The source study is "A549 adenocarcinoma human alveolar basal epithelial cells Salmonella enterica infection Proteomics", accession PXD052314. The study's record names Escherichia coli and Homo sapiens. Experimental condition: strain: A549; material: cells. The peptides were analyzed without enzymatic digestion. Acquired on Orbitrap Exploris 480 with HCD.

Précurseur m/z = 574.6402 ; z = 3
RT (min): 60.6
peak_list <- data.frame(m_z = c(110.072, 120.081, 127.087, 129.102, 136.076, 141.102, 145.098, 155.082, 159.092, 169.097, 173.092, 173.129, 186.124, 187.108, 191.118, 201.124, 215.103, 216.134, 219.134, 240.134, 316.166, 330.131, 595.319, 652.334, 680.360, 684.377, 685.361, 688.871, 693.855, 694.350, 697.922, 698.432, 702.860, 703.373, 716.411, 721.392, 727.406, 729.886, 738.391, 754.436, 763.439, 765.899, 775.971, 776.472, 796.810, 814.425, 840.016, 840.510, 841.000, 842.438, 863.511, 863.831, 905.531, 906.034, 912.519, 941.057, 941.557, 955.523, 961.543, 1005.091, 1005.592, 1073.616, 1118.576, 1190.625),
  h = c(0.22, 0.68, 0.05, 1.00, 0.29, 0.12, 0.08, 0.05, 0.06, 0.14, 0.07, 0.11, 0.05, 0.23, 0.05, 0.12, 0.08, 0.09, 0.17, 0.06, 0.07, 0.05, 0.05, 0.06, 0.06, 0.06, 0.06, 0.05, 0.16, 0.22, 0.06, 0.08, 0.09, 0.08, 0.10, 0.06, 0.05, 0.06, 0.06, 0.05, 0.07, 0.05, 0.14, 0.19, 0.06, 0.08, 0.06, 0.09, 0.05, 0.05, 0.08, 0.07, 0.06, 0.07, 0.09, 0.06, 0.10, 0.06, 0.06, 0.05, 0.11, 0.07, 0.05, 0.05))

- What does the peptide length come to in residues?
  15 amino acid residues.

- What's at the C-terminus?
  Serine, written S.

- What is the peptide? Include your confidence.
  DVDIRKDLYANTVLS (99%)

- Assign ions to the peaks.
  136.076,immonium Y
187.108,a2
201.124,y2-H2O
215.103,b2
219.134,y2
330.131,b3
595.319,b10²⁺
652.334,b11²⁺
693.855,b12-H2O²⁺
694.350,b12-NH3²⁺
702.860,b12²⁺
727.406,b6
842.438,b7
955.523,b8
1118.576,b9

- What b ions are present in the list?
  b2, b3, b6, b7, b8, b9, b10, b11 and b12.